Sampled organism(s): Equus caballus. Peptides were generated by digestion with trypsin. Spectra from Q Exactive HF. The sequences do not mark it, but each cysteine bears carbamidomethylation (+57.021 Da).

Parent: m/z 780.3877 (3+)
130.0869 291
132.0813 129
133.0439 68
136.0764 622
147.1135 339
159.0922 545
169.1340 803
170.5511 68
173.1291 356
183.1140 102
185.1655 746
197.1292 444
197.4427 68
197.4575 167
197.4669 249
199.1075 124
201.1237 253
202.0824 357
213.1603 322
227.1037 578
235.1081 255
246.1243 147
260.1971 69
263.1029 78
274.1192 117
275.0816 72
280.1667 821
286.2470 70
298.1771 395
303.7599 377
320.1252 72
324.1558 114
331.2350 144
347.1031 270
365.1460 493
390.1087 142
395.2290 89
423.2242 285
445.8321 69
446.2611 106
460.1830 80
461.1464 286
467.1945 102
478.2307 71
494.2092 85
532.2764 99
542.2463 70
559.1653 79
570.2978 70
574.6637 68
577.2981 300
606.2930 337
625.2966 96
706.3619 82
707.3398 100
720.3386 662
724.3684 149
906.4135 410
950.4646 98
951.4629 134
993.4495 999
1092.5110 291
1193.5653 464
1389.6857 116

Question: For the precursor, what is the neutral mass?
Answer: The calculation (m/z − 1.00728) × 3 returns 2338.141 Da.

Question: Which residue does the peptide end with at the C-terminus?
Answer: K (lysine).

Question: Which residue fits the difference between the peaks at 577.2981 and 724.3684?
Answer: Difference 147.0703, in line with phenylalanine (F) (residue mass 147.0684).

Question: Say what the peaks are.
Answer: y1 +K (147.1135); y2 +L (260.1971); y3 +A (331.2350); y4 +D (446.2611); y5 +C (606.2930); y6 +N (720.3386); y7 +W (906.4135); y8 +S (993.4495); y9 +V (1092.5110); y10 +T (1193.5653); y12 +PV (1389.6857); b2 +LV (213.1603); b5 +SNY (577.2981); b6 +F (724.3684); b8 +PE (950.4646); y1-NH3 (130.0869); b6-H2O (706.3619); b6-NH3 (707.3398); a2 (185.1655); int. PV-CO (169.1340); int. VT-CO (173.1291); int. VT-H2O (183.1140); int. PV (197.1292); int. PE-CO (199.1075); int. VT (201.1237); int. SN (202.0824); int. PE (227.1037); int. SW-CO (246.1243); int. SW (274.1192); int. NC (275.0816); int. PVT-H2O (280.1667); int. PVT (298.1771); int. PEP (324.1558); int. CDA (347.1031); int. SNY (365.1460); int. NCD (390.1087); int. PEPV (423.2242); int. NCDA (461.1464); imm C(cam) (133.0439); imm Y (136.0764); imm W (159.0922)

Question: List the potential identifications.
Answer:
1. LVSNYFPEPVTVSWNCDALK [99%]